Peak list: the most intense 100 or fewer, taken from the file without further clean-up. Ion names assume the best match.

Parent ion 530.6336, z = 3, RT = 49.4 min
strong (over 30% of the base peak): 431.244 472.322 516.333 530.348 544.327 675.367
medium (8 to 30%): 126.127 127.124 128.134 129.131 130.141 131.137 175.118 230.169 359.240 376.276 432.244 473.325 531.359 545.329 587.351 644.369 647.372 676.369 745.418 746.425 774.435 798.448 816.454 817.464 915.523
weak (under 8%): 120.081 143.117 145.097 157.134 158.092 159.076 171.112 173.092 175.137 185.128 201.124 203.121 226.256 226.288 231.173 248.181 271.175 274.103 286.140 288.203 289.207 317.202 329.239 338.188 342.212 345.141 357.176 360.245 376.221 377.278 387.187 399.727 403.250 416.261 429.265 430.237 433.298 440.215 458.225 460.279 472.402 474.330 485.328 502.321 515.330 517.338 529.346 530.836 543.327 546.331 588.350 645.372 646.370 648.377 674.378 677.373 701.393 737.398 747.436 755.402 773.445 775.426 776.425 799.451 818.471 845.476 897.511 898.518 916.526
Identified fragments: reporter (126.13); reporter (127.12); reporter (128.13); reporter (129.13); reporter (130.14); reporter (131.14); internal VA-CO (143.12); internal AT-CO (145.10); internal LA-CO (157.13); y(1)-NH3 (158.09); internal TG (159.08); internal VA (171.11); internal AT (173.09); y(1) (175.12); internal LA (185.13); whole tag (230.17); whole tag iso1 (231.17); y(2)-NH3 (271.18); internal TGD (274.10); internal GDL (286.14); y(2) (288.20); y(2) iso1 (289.21); b(1) (317.20); y(3)-NH3 (342.21); internal ATGD (345.14); internal GDLA (357.18); y(3) (359.24); y(3) iso1 (360.25); internal TGDL (387.19); y(8)-H2O++ (399.73); a(2) (403.25); b(2) (431.24); b(2) iso1 (432.24); y(4) (472.32); y(4) iso1 (473.33); y(4) iso2 (474.33); a(3) (516.33); a(3) iso1 (517.34); b(3) (544.33); b(3) iso1 (545.33); b(3) iso2 (546.33); y(5) (587.35); y(5) iso1 (588.35); y(6) (644.37); y(6) iso1 (645.37); y(6) iso2 (646.37); a(4) (647.37); a(4) iso1 (648.38); b(4) (675.37); b(4) iso1 (676.37); b(4) iso2 (677.37); y(7) (745.42); y(7) iso1 (746.43); b(5) (774.44); y(8)-H2O (798.45); y(8)-H2O iso1 (799.45); y(8) (816.45); y(8) iso1 (817.46); y(8) iso2 (818.47); b(6) (845.48); y(9)-H2O (897.51); y(9)-H2O iso1 (898.52); y(9) (915.52); y(9) iso1 (916.53)
Likeliest peptide: (+229.16)-SNLMVATGDLAIR, very strong, 99%
Mods: a TMT 6/10/11-plex tag on the N-terminus; Precursor mass error: -1.3 ppm; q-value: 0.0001; Species: Homo sapiens; Order taken from the database: none

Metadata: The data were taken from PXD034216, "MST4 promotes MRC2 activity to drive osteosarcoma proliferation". The sample originates from Homo sapiens. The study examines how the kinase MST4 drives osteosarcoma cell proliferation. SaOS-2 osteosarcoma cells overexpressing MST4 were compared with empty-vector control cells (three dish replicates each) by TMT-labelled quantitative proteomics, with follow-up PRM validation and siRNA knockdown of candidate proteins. Sample details: strain: SaOS-2; material: osteosarcoma cells; tmt mix: MST4 overexpression and empty vector control, three replicates each. Digested with trypsin. The measurements used Orbitrap Fusion as the mass spectrometer and HCD for fragmentation.